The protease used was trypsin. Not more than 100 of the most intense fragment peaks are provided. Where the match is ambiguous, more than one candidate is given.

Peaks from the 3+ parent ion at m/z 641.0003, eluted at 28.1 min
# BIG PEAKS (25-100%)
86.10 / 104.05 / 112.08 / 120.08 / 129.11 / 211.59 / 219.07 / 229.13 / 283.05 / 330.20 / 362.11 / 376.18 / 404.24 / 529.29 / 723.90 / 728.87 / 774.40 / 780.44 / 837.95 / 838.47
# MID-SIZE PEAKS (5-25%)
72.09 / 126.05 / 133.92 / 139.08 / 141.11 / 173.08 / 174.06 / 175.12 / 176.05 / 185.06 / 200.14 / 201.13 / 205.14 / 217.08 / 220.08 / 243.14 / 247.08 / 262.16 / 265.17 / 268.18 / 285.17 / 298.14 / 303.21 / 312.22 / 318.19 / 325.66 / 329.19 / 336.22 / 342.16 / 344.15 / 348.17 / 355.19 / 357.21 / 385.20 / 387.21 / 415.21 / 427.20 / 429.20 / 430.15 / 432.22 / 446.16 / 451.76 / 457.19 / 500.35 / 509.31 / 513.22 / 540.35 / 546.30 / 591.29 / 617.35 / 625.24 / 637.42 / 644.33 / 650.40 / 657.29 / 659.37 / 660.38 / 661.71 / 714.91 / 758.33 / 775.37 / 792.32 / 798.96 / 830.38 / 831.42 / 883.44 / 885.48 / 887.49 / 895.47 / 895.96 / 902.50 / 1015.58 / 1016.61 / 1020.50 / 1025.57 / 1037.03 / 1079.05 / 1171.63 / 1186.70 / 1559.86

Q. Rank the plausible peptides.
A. MDDLFNGIIKDLNERK
ID confidence: near certain

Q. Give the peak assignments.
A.
ion	m/z
imm(L/I)	86.10
imm(M)	104.05
b3	362.11
imm(R-NH3)	112.08
y14++ isotope	838.47
y13++	780.44
y6	774.40
y12++	723.90
y14++	837.95
y4-NH3	529.29
imm(F)	120.08
DLF internal	376.18
y5++	330.20
a2	219.07
y15++	895.47
y8	1015.58
y4	546.30
y7	902.50
y11++	650.40
y12-H2O++	714.91
y15++ isotope	895.96
y2	303.21
IKD internal	357.21
y5	659.37
b2	247.08
y7++	451.76
y7-NH3	885.48
y13	1559.86
b4-H2O	457.19
y3-NH3	415.21
LFNG internal	432.22
DDL internal	344.15

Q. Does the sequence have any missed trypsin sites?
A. The enzyme failed to cut after K10 and R15, giving a count of 2.

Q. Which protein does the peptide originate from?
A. Uncharacterized protein LOC100578562 (100578562, A0A7M7G9M4), residues 123 to 138.

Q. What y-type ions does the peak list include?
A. y2, y4, y5, y6, y7, y8, y11, y12, y13, y14 and y15.